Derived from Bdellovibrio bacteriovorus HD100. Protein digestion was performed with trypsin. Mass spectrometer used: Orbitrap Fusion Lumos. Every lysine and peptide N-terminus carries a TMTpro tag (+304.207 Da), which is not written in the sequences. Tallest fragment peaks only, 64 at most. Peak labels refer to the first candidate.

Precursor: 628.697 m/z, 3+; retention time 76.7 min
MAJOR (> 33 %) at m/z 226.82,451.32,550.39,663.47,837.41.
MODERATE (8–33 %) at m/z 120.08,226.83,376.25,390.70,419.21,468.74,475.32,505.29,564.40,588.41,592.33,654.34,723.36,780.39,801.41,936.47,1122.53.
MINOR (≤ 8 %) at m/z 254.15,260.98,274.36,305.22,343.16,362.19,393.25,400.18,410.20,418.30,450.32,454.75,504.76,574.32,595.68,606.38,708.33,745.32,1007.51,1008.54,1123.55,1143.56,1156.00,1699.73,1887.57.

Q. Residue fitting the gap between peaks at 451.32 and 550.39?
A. The match is valine (V): gap 99.07, residue mass 99.07.

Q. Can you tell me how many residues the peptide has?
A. 13 amino acid residues.

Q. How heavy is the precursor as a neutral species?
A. The calculation (m/z − 1.00728) × 3 returns 1883.069 Da.

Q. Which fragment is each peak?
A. y1 at 451.32, y2 at 550.39, y3 at 663.47, b1 at 376.25, b2 at 505.29, b3 at 592.33, b4 at 723.36, b5 at 780.39, b6 at 837.41, b7 at 936.47, b8 at 1007.51, b9 at 1122.53, b3-H2O at 574.32, internal GVAD at 343.16, cleaved tag at 305.22

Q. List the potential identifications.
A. AESMGGVADVLVK (confident, 99%)

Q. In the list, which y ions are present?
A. y1, y2 and y3.

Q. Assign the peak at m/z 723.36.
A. The signal at m/z 723.36 corresponds to b4, namely the first 4 residues (AESM), charge 1+.

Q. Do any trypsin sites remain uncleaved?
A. There are none.